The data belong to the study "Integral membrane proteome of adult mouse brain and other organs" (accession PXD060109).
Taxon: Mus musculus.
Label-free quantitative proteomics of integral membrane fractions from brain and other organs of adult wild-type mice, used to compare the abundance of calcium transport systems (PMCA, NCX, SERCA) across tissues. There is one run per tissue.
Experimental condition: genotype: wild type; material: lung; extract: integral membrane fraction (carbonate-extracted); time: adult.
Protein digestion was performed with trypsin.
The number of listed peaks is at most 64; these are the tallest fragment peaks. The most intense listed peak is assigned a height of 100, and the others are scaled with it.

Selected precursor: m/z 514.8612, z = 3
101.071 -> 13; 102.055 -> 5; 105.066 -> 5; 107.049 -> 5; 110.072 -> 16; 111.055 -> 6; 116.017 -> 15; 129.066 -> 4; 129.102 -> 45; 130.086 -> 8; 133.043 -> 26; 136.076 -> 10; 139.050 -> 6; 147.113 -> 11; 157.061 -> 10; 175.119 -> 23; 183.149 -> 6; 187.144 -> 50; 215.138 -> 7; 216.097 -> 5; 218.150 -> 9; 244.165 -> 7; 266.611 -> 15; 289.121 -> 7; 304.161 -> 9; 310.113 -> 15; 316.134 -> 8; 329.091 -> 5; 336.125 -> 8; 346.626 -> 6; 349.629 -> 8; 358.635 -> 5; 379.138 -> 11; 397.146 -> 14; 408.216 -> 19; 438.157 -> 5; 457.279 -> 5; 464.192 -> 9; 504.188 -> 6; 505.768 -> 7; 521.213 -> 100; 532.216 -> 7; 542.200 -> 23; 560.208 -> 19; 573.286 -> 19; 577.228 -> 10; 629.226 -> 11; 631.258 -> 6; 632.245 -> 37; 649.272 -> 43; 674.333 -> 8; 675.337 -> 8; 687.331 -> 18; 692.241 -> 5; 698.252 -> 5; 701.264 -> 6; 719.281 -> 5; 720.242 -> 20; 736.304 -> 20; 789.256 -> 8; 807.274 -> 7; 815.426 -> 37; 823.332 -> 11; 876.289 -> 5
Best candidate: DGHSYC(cam)SSQGC(cam)ER - 0.99
PTMs: carbamidomethylation on C6 and carbamidomethylation on C11 | Chemical formula: C58H87N21O25S2 | Mass error: -0.4 ppm | Taxon: Mus musculus | Neutral mass: 1541.562 Da | Stretches of unproven order: D1-H3
Fragment assignments: {"Q immonium": 101.071, "E immonium": 102.055, "H immonium": 110.072, "C(cam) immonium": 133.043, "Y immonium": 136.076, "y1": 175.119, "int SQ": 216.097, "y2": 304.161, "b3": 310.113, "y5-18(2+)": 316.134, "b4-18": 379.138, "b4": 397.146, "y3": 464.192, "y4-17": 504.188, "y4": 521.213, "a5": 532.216, "b5-18": 542.200, "b5": 560.208, "y5-18": 631.258, "y5-17": 632.245, "y5": 649.272, "a6": 692.241, "y6-17": 719.281, "b6": 720.242, "y6": 736.304, "b7-18": 789.256, "b7": 807.274, "y7": 823.332, "b8-18": 876.289}